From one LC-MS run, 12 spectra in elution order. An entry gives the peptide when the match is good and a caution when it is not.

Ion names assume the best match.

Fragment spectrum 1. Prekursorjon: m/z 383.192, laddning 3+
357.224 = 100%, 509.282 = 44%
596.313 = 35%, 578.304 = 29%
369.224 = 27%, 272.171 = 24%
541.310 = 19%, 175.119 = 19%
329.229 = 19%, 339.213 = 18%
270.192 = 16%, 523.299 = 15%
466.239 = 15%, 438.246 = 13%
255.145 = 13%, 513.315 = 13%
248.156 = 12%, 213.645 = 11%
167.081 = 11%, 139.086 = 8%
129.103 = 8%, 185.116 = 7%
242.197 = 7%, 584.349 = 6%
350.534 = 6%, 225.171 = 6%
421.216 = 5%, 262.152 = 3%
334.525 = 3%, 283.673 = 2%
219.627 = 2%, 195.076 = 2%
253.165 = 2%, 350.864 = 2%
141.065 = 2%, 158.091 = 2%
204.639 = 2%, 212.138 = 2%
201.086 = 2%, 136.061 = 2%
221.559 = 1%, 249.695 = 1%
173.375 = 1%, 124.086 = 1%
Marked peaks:
  175.119 y1 +R
  272.171 y2 +P
  369.224 y3 +P
  185.116 y3^2
  270.192 b2 +RL
  357.224 b3 +S
  541.310 b5 +PS
  158.091 y1-NH3
  255.145 y2-NH3
  438.246 y4-H3PO4
  219.627 y4-H3PO4^2
  509.282 y5-H3PO4
  596.313 y6-H3PO4
  253.165 b2-NH3
  339.213 b3-H2O
  523.299 b5-H2O
  262.152 b5-H2O^2
  242.197 a2
  329.229 a3
  513.315 a5
  350.534 precursor-H3PO4^3
Top candidate: RLSPSAS(+79.97)PPR (very high, 99%)
Modified residues: phosphorylation on S7

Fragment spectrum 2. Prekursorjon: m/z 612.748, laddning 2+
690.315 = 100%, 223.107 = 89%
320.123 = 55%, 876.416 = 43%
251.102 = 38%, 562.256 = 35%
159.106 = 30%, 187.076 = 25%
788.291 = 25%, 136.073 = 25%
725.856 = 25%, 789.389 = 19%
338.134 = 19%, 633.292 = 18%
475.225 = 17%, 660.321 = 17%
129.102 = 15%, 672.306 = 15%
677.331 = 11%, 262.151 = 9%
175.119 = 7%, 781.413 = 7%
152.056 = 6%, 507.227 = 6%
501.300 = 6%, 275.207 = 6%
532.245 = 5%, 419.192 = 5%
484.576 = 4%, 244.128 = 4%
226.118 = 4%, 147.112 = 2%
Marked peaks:
  175.119 y1 +R
  262.151 y2 +S
  788.291 y8
  251.102 b2 +SY
  338.134 b3 +S
  475.225 y5-H3PO4
  562.256 y6-H3PO4
  633.292 y7-H3PO4
  690.315 y8-H3PO4
  789.389 y9-H3PO4
  876.416 y10-H3PO4
  320.123 b3-H2O
  419.192 b4-H2O
  223.107 a2
  226.118 internal SVG-H2O
  244.128 internal SVG
Top candidate: SYSVGASGSS(+79.97)SR (low, 50%) / SYSVGASGS(+79.97)SSR (very low, 35%) / SYSVGASGSSS(+79.97)R (very low, 5%)
The fragments leave the site open.

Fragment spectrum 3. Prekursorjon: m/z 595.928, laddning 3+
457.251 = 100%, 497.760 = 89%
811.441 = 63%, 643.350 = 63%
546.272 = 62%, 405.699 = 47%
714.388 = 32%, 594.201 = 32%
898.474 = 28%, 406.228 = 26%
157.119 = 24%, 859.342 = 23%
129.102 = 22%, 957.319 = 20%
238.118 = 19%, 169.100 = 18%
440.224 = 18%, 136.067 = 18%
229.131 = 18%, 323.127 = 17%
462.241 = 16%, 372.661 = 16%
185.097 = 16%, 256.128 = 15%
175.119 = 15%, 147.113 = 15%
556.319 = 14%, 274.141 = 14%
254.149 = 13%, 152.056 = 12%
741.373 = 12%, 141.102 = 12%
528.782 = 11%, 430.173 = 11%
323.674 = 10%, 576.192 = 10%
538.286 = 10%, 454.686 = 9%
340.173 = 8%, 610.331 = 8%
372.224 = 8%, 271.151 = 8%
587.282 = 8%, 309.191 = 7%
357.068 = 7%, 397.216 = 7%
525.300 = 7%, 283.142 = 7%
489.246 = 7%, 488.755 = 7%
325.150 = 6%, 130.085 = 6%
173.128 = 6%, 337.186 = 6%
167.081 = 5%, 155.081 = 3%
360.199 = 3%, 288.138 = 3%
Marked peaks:
  175.119 y1 +R
  360.199 y3 +GQ
  457.251 y4 +P
  229.131 y4^2
  556.319 y5 +V
  643.350 y6 +S
  714.388 y7 +A
  811.441 y8 +P
  406.228 y8^2
  898.474 y9 +S
  271.151 b2 +RN
  440.224 y4-NH3
  397.216 y8-H2O^2
  340.173 b3-H3PO4
  594.201 b5-H3PO4
  957.319 b8-H2O
  155.081 internal PG
  238.118 internal SPA-H2O
  254.149 internal VPG
  256.128 internal SPA
  283.142 internal PGQ
Top candidate: RNS(+79.97)SS(+79.97)PVSPASVPGQR (low, 55%) / RNSS(+79.97)S(+79.97)PVSPASVPGQR (very low, 25%) / RNS(+79.97)S(+79.97)SPVSPASVPGQR (very low, 15%)
The fragments leave the site open.

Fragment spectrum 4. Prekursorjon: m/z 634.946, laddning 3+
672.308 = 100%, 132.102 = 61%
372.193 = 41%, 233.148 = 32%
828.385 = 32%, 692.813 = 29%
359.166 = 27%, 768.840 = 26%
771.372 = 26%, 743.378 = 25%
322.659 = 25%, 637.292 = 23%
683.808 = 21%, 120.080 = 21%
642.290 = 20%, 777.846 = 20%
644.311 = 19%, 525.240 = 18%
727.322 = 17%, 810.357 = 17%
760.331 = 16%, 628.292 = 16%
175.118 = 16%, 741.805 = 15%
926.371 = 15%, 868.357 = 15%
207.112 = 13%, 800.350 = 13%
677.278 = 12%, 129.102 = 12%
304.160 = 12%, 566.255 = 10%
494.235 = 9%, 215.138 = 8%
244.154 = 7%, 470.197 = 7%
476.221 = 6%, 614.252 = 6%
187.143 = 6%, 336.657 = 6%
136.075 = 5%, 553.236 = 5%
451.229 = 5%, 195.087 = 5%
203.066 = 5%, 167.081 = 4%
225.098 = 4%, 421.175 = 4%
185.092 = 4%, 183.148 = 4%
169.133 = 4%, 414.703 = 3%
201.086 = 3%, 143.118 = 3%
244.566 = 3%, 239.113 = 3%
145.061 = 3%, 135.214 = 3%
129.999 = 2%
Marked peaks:
  132.102 y1 +L
  233.148 y2 +T
  203.066 b2 +DS
  359.166 b3 +R
  926.371 b8
  741.805 b14^2
  215.138 y2-H2O
  525.240 b5-H3PO4
  672.308 b6-H3PO4
  336.657 b6-H3PO4^2
  771.372 b7-H3PO4
  828.385 b8-H3PO4
  414.703 b8-H3PO4^2
  642.290 b13-H3PO4^2
  692.813 b14-H3PO4^2
  145.061 internal GS
  195.087 internal GH
  239.113 internal HT
  120.080 imm F
Top candidate: DSRPS(+79.97)FVGSSSGHTSTTL (very high, 98%)
Modified residues: phosphorylation on S5

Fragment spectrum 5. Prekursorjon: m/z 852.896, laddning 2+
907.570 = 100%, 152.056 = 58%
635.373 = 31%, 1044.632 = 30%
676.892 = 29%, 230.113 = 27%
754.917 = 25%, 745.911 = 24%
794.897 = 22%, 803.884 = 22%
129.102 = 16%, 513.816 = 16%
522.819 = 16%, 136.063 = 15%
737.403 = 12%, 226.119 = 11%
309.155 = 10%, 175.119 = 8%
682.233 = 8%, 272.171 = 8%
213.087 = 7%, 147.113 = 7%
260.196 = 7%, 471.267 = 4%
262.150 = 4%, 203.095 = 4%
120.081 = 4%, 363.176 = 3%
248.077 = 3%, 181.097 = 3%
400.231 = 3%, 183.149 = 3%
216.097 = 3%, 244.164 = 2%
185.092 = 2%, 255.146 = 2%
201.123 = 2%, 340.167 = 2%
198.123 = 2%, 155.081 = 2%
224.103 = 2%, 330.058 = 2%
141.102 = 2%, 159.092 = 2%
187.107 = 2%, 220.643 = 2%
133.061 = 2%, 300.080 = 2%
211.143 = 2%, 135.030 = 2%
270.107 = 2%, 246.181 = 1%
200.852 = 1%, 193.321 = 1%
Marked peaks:
  175.119 y1 +R
  272.171 y2 +P
  400.231 y3 +Q
  471.267 y4 +A
  907.570 y8
  1044.632 y9 +H
  522.819 y9^2
  635.373 y11^2 +PQ
  255.146 y2-NH3
  676.892 y12-H3PO4^2
  363.176 internal PQH
Top candidate: S(+79.97)ST(+79.97)PQHPLLLAQPR (moderate, 70%) / SS(+79.97)T(+79.97)PQHPLLLAQPR (very low, 25%)
The fragments leave the site open.

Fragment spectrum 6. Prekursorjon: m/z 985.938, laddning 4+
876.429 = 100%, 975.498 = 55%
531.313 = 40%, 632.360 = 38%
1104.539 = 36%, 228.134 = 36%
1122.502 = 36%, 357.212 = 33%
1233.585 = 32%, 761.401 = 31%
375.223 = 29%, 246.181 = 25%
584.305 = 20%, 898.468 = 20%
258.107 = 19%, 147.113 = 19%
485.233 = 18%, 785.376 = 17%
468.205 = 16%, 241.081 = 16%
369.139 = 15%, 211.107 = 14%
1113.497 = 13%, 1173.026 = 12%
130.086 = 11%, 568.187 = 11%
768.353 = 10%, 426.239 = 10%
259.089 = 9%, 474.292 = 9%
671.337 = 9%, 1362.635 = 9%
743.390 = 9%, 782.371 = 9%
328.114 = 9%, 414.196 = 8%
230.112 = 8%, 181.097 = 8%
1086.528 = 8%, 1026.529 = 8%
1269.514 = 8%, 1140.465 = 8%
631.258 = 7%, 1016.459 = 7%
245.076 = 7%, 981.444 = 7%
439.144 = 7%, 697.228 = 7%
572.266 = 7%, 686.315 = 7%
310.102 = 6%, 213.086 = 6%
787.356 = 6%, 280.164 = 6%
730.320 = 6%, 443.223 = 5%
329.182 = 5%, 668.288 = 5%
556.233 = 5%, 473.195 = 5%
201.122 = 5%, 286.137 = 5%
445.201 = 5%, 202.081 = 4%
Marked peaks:
  147.113 y1 +K
  246.181 y2 +V
  375.223 y3 +E
  474.292 y4 +V
  531.313 y5 +G
  632.360 y6 +T
  761.401 y7 +E
  876.429 y8 +D
  975.498 y9 +V
  1104.539 y10 +E
  1233.585 y11 +E
  1362.635 y12 +E
  228.134 b2 +VQ
  414.196 b4 +GE
  485.233 b5 +A
  584.305 b6 +V
  671.337 b7 +S
  785.376 b8 +N
  898.468 b9 +I
  1026.529 b10 +Q
  130.086 y1-NH3
  357.212 y3-H2O
  743.390 y7-H2O
  1086.528 y10-H2O
  1122.502 y20-H3PO4^2
  1173.026 y21-H3PO4^2
  211.107 b2-NH3
  468.205 b5-NH3
  768.353 b8-NH3
  201.122 internal TV
  202.081 internal SN
  230.112 internal TQ
  245.076 internal DE
  258.107 internal QE
  286.137 internal GVE
  329.182 internal TVQ
  443.223 internal SNIQ
  445.201 internal NTQT
  473.195 internal QENT
Top candidate: VQGEAVSNIQENTQTPTVQEES(+79.97)EEEEVDETGVEVK (low, 45%) / VQGEAVSNIQENTQTPT(+79.97)VQEESEEEEVDETGVEVK (very low, 35%) / VQGEAVSNIQENTQT(+79.97)PTVQEESEEEEVDETGVEVK (very low, 15%)
The fragments leave the site open.

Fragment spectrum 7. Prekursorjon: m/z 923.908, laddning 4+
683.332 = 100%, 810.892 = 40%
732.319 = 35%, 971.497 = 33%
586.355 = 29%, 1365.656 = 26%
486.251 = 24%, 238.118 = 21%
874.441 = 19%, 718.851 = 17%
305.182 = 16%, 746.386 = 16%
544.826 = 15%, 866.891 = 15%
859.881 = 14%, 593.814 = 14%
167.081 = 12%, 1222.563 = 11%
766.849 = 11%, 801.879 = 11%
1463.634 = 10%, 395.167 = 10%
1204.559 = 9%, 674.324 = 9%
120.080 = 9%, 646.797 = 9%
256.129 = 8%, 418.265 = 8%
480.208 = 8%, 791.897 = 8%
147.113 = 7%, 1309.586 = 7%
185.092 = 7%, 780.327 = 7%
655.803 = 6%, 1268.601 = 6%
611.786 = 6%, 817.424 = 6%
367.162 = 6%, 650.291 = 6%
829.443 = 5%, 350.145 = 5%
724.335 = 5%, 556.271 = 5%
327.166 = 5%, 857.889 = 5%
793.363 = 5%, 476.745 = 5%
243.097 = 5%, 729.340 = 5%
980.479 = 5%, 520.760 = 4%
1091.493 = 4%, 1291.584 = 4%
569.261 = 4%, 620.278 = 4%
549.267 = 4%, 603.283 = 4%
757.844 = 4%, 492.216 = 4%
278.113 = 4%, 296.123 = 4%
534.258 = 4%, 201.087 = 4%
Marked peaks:
  147.113 y1 +K
  305.182 y3 +GT
  418.265 y4 +L
  586.355 y6 +PA
  746.386 y7 +C(+57.02)
  817.424 y8 +A
  874.441 y9 +G
  971.497 y10 +P
  486.251 y10^2
  1463.634 y16
  732.319 y16^2
  859.881 y19^2 +PSA
  243.097 b2 +(+42.01)-AE
  569.261 b6
  1222.563 b12
  611.786 b12^2
  520.760 y11-H3PO4^2
  549.267 y12-H3PO4^2
  1268.601 y15-H3PO4
  1365.656 y16-H3PO4
  683.332 y16-H3PO4^2
  718.851 y17-H3PO4^2
  810.892 y19-H3PO4^2
  480.208 b5-H2O
  1204.559 b12-H2O
  1291.584 b13-H2O
  646.797 b13-NH3^2
  167.081 internal PS-H2O
  185.092 internal PS
  201.087 internal AE
  238.118 internal PSA-H2O
  256.129 internal PSA
  327.166 internal PSAA
  556.271 internal PSAATQ
  120.080 imm F
Top candidate: (+42.01)-AEPSAATQSHSISSSSFGAEPSAPGGGGS(+79.97)PGAC(+57.02)PALGTK (high, 90%)
Modified residues: acetylation on the N-terminus, phosphorylation on S29 and carbamidomethylation on C33

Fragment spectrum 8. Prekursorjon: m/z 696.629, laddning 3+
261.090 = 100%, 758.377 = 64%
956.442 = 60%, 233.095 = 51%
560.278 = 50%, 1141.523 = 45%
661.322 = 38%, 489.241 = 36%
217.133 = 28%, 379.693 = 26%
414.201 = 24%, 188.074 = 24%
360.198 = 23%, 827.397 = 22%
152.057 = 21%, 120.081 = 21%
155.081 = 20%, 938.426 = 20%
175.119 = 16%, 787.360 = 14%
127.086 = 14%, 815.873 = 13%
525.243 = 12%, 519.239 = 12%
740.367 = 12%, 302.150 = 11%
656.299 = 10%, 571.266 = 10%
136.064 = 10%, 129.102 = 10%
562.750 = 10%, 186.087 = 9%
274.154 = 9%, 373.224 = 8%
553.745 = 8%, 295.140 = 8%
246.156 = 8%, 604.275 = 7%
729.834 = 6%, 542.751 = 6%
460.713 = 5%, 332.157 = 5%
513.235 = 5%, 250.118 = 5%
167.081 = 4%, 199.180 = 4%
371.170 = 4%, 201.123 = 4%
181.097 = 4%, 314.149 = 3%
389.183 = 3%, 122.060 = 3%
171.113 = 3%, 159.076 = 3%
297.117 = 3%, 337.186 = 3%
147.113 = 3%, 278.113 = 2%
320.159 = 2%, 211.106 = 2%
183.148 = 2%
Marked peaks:
  175.119 y1 +R
  246.156 y2 +A
  360.198 y3 +N
  489.241 y4 +E
  560.278 y5 +A
  661.322 y6 +T
  758.377 y7 +P
  379.693 y7^2
  261.090 b2 +ME
  740.367 y7-H2O
  827.397 y8-H3PO4
  414.201 y8-H3PO4^2
  956.442 y9-H3PO4
  542.751 y10-H3PO4^2
  1141.523 y11-H3PO4
  571.266 y11-H3PO4^2
  787.360 y15-H3PO4^2
  815.873 y16-H3PO4^2
  233.095 a2
  127.086 internal GP-CO
  155.081 internal GP
  159.076 internal TG
  186.087 internal GQ
  302.150 internal GPF
  314.149 internal PFS-H2O
  332.157 internal PFS
  389.183 internal GPFS
  120.081 imm F
Top candidate: MEVGPFSTGQES(+79.97)PTAENAR (very high, 99%)
Modified residues: phosphorylation on S12

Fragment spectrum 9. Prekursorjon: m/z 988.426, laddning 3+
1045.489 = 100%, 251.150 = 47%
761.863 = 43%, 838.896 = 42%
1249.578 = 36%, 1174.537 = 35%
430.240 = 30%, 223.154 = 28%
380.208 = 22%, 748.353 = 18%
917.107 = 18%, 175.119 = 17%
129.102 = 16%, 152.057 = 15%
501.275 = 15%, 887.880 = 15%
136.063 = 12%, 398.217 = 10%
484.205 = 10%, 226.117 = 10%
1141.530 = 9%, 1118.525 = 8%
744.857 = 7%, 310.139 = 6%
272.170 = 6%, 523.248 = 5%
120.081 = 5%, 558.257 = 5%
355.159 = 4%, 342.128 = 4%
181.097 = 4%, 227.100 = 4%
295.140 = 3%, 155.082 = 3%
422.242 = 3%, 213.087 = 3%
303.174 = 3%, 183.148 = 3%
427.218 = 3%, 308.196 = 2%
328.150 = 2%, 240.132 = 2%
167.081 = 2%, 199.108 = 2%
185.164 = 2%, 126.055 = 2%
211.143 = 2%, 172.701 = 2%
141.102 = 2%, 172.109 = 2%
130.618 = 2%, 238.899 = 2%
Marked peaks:
  175.119 y1 +R
  748.353 y8
  1045.489 y11 +PAE
  523.248 y11^2
  1174.537 y12 +E
  744.857 y14^2 +WK
  251.150 b2 +HL
  398.217 b3 +F
  380.208 b3-H2O
  223.154 a2
  199.108 internal EP-CO
  227.100 internal EP
  355.159 internal PAEG
  120.081 imm F
Top candidate: HLFSS(+79.97)TENLAAGS(+79.97)WKEPAEGGGLSSDR (very low, 25%) / HLFS(+79.97)STENLAAGS(+79.97)WKEPAEGGGLSSDR (very low, 25%) / HLFSST(+79.97)ENLAAGS(+79.97)WKEPAEGGGLSSDR (very low, 15%) / HLFS(+79.97)S(+79.97)TENLAAGSWKEPAEGGGLSSDR (very low, 10%)
The fragments leave the site open.

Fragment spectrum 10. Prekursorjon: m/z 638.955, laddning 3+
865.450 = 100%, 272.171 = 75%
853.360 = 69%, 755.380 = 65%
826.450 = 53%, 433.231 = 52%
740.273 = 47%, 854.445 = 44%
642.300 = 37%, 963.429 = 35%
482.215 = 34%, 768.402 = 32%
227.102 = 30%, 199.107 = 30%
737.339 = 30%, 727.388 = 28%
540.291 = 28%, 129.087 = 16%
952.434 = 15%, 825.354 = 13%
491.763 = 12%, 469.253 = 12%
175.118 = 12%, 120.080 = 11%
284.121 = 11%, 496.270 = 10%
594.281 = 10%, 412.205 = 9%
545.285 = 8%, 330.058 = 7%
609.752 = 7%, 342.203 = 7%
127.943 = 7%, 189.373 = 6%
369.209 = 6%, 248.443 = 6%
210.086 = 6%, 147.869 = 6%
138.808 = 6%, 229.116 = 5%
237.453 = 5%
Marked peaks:
  175.118 y1 +R
  272.171 y2 +P
  284.121 y4^2 +QS(+79.97)
  737.339 y6 +GL
  963.429 y8 +PE
  482.215 y8^2
  740.273 b5
  853.360 b6 +L
  952.434 b7 +V
  469.253 y4-H3PO4
  768.402 y7-H3PO4
  865.450 y8-H3PO4
  433.231 y8-H3PO4^2
  412.205 b3-H3PO4
  642.300 b5-H3PO4
  755.380 b6-H3PO4
  854.445 b7-H3PO4
  609.752 b10-NH3^2
  199.107 internal PE-CO
  227.102 internal PE
  342.203 internal ELV
Top candidate: RWS(+79.97)TELVPEGLQS(+79.97)PR (moderate, 75%) / RWST(+79.97)ELVPEGLQS(+79.97)PR (very low, 25%)
The fragments leave the site open.

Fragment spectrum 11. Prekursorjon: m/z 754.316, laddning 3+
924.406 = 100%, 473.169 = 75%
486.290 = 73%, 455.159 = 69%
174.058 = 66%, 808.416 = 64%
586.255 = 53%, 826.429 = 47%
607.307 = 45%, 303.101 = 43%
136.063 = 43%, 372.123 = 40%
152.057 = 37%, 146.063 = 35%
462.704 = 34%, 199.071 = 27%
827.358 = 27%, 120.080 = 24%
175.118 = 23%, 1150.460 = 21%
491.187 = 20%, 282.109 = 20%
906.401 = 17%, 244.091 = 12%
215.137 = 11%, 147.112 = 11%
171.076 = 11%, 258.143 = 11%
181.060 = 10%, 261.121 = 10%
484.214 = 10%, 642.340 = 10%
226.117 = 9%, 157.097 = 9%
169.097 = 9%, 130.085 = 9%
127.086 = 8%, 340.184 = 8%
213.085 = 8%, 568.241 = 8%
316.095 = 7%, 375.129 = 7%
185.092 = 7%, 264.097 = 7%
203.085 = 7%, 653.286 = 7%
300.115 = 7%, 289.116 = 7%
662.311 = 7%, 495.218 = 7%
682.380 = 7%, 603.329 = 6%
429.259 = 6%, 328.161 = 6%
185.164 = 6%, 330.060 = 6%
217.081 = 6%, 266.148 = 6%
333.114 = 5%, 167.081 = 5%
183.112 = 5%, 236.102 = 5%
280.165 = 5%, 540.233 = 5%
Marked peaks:
  147.112 y1 +K
  486.290 y4 +PLE
  653.286 y5 +S(+79.97)
  827.358 y7 +SS
  924.406 y8 +P
  462.704 y8^2
  174.058 b1 +(+42.01)-M
  303.101 b2 +E
  491.187 b4 +ST
  130.085 y1-NH3
  258.143 y2-H2O
  642.340 y6-H3PO4
  826.429 y8-H3PO4
  906.401 y8-H2O
  1150.460 y10-NH3
  372.123 b3-H2O
  473.169 b4-H2O
  586.255 b5-H2O
  146.063 a1
  157.097 internal PS-CO
  167.081 internal PS-H2O
  185.092 internal PS
  199.071 internal ES-H2O
  213.085 internal DP
  215.137 internal TL
  217.081 internal ES
  244.091 internal QD
  340.184 internal PLE
Top candidate: (+42.01)-MESTLSASNMQDPSSS(+79.97)PLEK (high, 85%)
Modified residues: acetylation on the N-terminus and phosphorylation on S16

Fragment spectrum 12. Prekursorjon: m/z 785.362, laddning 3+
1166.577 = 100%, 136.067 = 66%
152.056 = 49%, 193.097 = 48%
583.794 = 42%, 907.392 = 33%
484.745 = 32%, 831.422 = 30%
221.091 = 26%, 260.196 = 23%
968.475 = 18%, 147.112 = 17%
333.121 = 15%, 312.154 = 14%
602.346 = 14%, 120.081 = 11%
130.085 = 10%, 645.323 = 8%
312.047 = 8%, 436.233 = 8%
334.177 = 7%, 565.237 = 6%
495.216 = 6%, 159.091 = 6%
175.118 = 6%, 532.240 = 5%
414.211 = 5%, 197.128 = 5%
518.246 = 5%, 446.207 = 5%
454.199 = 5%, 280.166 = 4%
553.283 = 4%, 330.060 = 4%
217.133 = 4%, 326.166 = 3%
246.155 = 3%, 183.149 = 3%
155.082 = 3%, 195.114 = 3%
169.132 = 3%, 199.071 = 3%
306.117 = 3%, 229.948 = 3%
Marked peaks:
  147.112 y1 +K
  260.196 y2 +I
  602.346 y5 +IND
  831.422 y8 +GGD
  968.475 y9 +H
  484.745 y9^2
  1166.577 y11 +PT
  583.794 y11^2
  221.091 b2 +GY
  334.177 b3 +L
  130.085 y1-NH3
  532.240 b5-H3PO4
  645.323 b6-H3PO4
  193.097 a2
  333.121 internal NSM
  446.207 internal LNSM
  565.237 internal PTHGGD
Top candidate: GYLT(+79.97)DLNSMIPTHGGDINDIK (low, 50%) / GYLTDLNS(+79.97)MIPTHGGDINDIK (low, 50%)
The fragments leave the site open.

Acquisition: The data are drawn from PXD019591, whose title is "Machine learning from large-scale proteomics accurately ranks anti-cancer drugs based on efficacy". The sample was sourced from Homo sapiens. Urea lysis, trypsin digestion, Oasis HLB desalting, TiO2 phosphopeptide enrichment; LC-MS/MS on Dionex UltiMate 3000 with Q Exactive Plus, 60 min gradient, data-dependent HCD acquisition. Experimental condition: material: cancer cell line. Protease used: trypsin. Source instrument: Q Exactive Plus.